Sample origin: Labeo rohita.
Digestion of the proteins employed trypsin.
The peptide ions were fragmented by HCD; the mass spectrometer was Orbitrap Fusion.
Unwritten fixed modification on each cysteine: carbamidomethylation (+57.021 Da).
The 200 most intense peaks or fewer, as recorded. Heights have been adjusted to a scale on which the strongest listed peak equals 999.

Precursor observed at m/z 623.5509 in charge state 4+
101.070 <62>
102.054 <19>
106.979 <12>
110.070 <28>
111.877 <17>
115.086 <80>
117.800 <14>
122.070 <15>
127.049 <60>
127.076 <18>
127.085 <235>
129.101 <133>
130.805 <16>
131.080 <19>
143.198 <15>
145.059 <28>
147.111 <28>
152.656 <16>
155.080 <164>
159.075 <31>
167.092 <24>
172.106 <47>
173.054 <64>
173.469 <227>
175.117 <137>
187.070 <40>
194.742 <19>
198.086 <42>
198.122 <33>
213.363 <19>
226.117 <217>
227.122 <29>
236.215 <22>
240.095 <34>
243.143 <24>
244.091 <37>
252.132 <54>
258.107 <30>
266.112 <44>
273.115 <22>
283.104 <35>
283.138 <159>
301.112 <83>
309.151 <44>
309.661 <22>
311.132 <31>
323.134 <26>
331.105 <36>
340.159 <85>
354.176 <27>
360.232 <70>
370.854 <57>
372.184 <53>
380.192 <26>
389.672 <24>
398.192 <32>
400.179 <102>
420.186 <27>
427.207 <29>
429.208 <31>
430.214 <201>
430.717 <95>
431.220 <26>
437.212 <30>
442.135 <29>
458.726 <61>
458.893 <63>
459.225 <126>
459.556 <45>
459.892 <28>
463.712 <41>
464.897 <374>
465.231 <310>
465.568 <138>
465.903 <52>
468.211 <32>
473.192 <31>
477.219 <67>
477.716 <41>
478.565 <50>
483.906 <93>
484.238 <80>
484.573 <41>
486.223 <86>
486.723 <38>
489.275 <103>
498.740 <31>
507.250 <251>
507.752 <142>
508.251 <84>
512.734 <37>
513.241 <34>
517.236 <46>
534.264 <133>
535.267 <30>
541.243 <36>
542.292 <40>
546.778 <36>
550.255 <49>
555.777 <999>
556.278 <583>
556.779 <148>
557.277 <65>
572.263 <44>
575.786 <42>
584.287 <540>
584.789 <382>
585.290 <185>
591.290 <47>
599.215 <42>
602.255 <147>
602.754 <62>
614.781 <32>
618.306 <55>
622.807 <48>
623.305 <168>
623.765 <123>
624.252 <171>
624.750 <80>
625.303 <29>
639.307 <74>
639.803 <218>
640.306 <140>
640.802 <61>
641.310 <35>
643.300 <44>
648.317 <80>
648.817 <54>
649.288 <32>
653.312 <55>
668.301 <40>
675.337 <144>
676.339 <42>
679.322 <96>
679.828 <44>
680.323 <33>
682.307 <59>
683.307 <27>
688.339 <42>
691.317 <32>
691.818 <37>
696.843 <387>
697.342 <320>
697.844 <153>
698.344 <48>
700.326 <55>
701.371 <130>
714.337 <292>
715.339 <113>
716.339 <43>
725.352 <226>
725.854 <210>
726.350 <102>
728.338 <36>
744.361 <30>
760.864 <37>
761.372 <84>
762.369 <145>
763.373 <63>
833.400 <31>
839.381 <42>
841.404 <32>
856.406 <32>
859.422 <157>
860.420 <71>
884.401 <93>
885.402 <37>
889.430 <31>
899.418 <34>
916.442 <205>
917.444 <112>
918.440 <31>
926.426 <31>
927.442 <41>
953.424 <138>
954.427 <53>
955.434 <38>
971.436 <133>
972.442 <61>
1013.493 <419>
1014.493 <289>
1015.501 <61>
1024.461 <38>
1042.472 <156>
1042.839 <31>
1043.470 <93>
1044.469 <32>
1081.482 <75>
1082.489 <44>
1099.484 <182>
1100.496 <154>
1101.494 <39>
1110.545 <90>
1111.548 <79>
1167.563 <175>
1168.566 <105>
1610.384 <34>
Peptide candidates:
- GDAGVKGEP(+15.99)GSAGPQGPPGPSGEEGKR - 75%
- anything else - 25%
Observed mass: 2490.174 Da
Peaks accounted for:
101.070 → Imm-Q
102.054 → Imm-E
127.085 → int(GP-CO)
131.080 → int(SA-CO)
145.059 → a2
155.080 → int(GP)
159.075 → int(SA)
172.106 → y3-NH3^2
173.054 → b2
175.117 → y1
187.070 → int(DA)
198.122 → int(PQ-CO)
226.117 → int(PQ)
227.122 → int(PQ) 13C
240.095 → int(P(+15.99)GS-H2O)
244.091 → b3
252.132 → int(GPP)
258.107 → int(P(+15.99)GS)
273.115 → a4
283.104 → b4-H2O
283.138 → int(GPQ)
301.112 → b4
309.151 → int(GPPG)
309.661 → y5^2
340.159 → int(GPQG)
354.176 → int(AGPQ)
360.232 → y3
370.854 → y11^3
372.184 → a5
380.192 → int(PQGP)
400.179 → b5
430.214 → y8^2
430.717 → y8^2 13C
431.220 → y8^2 13C2
458.726 → y9^2
464.897 → y14^3
465.231 → y14^3 13C
465.568 → y14^3 13C2
465.903 → y14^3 13C3
477.219 → b11-H2O^2
483.906 → y15^3
484.238 → y15^3 13C
484.573 → y15^3 13C2
486.223 → b11^2
486.723 → b11^2 13C
489.275 → y4
498.740 → y10-NH3^2
507.250 → y10^2
507.752 → y10^2 13C
508.251 → y10^2 13C2
512.734 → b12-H2O^2
513.241 → b12-H2O^2 13C
534.264 → int(PQGPPG)
535.267 → int(PQGPPG) 13C
541.243 → b13-H2O^2
550.255 → b13^2
555.777 → y11^2
556.278 → y11^2 13C
556.779 → y11^2 13C2
557.277 → y11^2 13C3
584.287 → y12^2
584.789 → y12^2 13C
585.290 → y12^2 13C2
639.307 → y13-H2O^2
639.803 → y13-NH3^2
640.306 → y13-NH3^2 13C
640.802 → y13-NH3^2 13C2
641.310 → y13-NH3^2 13C3
648.317 → y13^2
648.817 → y13^2 13C
675.337 → y6
676.339 → y6 13C
682.307 → b16-H2O^2
691.317 → b16^2
691.818 → b16^2 13C
696.843 → y14^2
697.342 → y14^2 13C
697.844 → y14^2 13C2
698.344 → y14^2 13C3
714.337 → b8
715.339 → b8 13C
716.339 → b8 13C2
725.352 → y15^2
725.854 → y15^2 13C
726.350 → y15^2 13C2
744.361 → y7-H2O
760.864 → y16^2
762.369 → y7
763.373 → y7 13C
841.404 → y8-H2O
856.406 → b20-H2O^2
859.422 → y8
860.420 → y8 13C
884.401 → b10
885.402 → b10 13C
899.418 → y9-NH3
916.442 → y9
917.444 → y9 13C
918.440 → y9 13C2
953.424 → b11-H2O
954.427 → b11-H2O 13C
955.434 → b11-H2O 13C2
971.436 → b11
972.442 → b11 13C
1013.493 → y10
1014.493 → y10 13C
1015.501 → y10 13C2
1024.461 → b12-H2O
1042.472 → b12
1043.470 → b12 13C
1044.469 → b12 13C2
1081.482 → b13-H2O
1082.489 → b13-H2O 13C
1099.484 → b13
1100.496 → b13 13C
1101.494 → b13 13C2
1110.545 → y11
1111.548 → y11 13C
1167.563 → y12
1168.566 → y12 13C